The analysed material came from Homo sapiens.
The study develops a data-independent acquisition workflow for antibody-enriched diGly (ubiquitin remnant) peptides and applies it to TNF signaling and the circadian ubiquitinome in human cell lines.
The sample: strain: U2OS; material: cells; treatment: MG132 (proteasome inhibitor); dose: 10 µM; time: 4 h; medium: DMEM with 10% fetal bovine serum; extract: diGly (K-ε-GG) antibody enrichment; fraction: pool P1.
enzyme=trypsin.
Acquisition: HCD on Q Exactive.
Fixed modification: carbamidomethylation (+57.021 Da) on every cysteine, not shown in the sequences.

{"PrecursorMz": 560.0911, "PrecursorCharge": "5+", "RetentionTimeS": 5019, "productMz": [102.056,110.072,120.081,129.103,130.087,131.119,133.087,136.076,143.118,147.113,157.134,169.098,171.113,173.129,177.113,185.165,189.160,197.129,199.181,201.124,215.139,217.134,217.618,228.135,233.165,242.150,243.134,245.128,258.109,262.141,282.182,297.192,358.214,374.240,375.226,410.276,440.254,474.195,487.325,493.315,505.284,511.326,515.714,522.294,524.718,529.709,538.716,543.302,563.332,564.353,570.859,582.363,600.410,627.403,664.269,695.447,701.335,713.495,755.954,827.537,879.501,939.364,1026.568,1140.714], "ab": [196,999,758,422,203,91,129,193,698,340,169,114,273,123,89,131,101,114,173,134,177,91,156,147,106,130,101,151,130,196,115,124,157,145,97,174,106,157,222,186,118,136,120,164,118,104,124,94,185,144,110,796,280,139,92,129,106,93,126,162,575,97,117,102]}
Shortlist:
1. KPALTAIEGTAHGEPCHFPFLFLDK (confidence 0.90)
Mods: only the fixed ones
Precursor mass error: +3.1 ppm
Matched intensity: 57%
Backbone bonds with an ion: 11 of 24
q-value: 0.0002
From protein: Protein sel-1 homolog 1 (SEL1L, Q9UBV2)
Location: 112-136
Protein's organism: Homo sapiens
Measured neutral mass: 2795.419 Da
Fragment assignments:
102.056,E immonium
110.072,H immonium
120.081,F immonium
129.103,y1-H2O
130.087,y1-NH3
147.113,y1
169.098,internal PA
197.129,b4-NH3++
215.139,internal LT
217.134,internal FP-CO
243.134,internal IE
245.128,internal FP
262.141,y2
282.182,internal PAL
297.192,b3
358.214,internal PFL
375.226,y3
410.276,b4
440.254,y7++
493.315,b5-H2O
505.284,internal FPFL
511.326,b5
522.294,y4
564.353,b6-H2O
582.363,b6
695.447,b7
701.335,y18+++
879.501,y7
1026.568,y8